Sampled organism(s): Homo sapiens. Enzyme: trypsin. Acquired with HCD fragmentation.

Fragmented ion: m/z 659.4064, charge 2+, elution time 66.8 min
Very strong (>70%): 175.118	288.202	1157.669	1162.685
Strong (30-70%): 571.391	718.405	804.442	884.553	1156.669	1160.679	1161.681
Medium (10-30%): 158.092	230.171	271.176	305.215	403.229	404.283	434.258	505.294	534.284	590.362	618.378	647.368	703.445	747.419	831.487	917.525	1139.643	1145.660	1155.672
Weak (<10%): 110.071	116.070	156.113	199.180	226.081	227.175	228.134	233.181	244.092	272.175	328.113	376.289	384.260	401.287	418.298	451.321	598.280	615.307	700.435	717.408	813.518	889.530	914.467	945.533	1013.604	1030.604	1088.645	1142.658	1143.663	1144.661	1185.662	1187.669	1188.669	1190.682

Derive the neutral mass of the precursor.
1316.798 Da, i.e. (m/z − 1.00728) × 2.

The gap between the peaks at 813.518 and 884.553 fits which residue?
Taking the difference yields 71.035, in agreement with alanine (A), residue mass 71.037.

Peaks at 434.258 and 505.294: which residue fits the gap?
Delta = 71.036; match: alanine (A) (residue mass 71.037).

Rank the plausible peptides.
1. [+304.2071]-EALEGILIR (0.99)

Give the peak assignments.
y2 = 288.20; y1 = 175.12; b5 = 804.44; y5 = 571.39; y8 = 884.55; b6 = 917.53; y2-NH3 = 271.18; b1 = 434.26; b3 = 618.38; tag ion = 305.22; b4 = 747.42; b2 = 505.29; y1-NH3 = 158.09; b7 = 1030.60; a6 = 889.53; y3-NH3 = 384.26; y6 = 700.44; y7 = 813.52; y3 = 401.29

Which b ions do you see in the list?
b1, b2, b3, b4, b5, b6 and b7.

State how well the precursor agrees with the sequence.
The calculated m/z is 659.4067, so the error is -0.5 ppm.

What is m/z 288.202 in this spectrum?
What appears at m/z 288.202 is y2, namely the last 2 residues (IR), charge 1+.